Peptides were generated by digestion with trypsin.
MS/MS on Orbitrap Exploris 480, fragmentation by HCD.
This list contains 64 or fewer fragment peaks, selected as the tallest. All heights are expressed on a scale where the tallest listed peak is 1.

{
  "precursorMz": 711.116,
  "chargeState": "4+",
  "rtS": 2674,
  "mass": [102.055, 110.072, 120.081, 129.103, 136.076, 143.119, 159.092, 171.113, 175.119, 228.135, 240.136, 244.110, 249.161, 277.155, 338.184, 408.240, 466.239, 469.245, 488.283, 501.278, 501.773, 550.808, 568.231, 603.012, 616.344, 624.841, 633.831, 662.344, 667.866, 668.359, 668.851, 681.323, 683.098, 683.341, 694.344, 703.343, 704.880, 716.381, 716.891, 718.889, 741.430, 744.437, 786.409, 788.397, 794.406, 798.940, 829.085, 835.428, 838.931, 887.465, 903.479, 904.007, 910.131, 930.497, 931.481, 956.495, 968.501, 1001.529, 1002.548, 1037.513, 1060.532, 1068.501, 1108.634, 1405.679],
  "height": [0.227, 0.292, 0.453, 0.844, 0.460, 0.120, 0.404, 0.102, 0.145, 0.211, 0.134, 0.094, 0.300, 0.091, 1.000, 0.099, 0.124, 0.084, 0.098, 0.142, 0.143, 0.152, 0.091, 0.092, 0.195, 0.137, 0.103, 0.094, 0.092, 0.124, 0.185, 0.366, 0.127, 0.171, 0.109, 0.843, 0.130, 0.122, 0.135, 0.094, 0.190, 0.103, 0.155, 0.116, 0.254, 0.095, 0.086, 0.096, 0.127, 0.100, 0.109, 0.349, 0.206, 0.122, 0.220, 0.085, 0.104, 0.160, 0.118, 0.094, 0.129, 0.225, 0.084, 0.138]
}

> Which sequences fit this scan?
* IGWEKFFEKTGIPFTEHLIDDYR, probability 0.99

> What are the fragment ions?
175.12: y1+
338.18: y2+
568.23: y4+
681.32: y5+
794.41: y6+
931.48: y7+
466.24: y7++
1405.68: y11+
703.34: y11++
788.40: y13++
838.93: y14++
694.34: y17+++
829.09: y20+++
910.13: y22+++
171.11: b2+
1037.51: b8+
633.83: b10++
662.34: b11++
718.89: b12++
683.34: b17+++
835.43: b21+++
143.12: a2+
244.11: int(GW)
102.06: immonium E
110.07: immonium H
120.08: immonium F
136.08: immonium Y
159.09: immonium W

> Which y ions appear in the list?
y1, y2, y4, y5, y6, y7, y11, y13, y14, y17, y20 and y22.

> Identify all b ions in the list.
b2, b8, b10, b11, b12, b17 and b21.

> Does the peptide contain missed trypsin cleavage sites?
2 left uncut: after K5 and K9.